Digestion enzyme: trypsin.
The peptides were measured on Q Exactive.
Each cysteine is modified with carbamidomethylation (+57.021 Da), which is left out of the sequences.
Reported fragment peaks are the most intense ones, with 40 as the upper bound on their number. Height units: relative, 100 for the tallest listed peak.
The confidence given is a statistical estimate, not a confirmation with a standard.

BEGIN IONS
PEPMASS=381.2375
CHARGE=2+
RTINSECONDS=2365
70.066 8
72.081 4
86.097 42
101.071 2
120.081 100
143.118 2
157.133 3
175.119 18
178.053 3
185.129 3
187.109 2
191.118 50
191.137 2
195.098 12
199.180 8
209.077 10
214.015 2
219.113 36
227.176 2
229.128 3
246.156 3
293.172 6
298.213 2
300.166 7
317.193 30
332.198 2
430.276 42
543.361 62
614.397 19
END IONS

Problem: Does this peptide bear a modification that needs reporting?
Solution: No modification to report.

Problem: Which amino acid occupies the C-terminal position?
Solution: It is arginine (R).

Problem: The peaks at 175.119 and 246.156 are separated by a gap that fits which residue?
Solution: The match is alanine (A): gap 71.037, residue mass 71.037.

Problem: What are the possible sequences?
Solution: FALLAAR
Reliability: 0.99

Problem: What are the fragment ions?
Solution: 175.119 (y1 +R), 246.156 (y2 +A), 317.193 (y3 +A), 430.276 (y4 +L), 543.361 (y5 +L), 614.397 (y6 +A), 219.113 (b2 +FA), 332.198 (b3 +L), 229.128 (y2-NH3), 300.166 (y3-NH3), 191.118 (a2), 157.133 (internal AL-CO), 185.129 (internal AL), 199.180 (internal LL-CO), 227.176 (internal LL), 298.213 (internal ALL), 86.097 (L/I immonium), 120.081 (F immonium)

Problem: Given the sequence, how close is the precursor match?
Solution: The calculated value is m/z 381.2371, and the resulting error is +1.2 ppm.

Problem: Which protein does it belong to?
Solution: Glucosamine-6-phosphate deaminase (RAM_44060, A0A9R0UDT2), residues 45 to 51.

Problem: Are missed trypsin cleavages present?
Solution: Missed sites: 0.

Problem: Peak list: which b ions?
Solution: b2 and b3.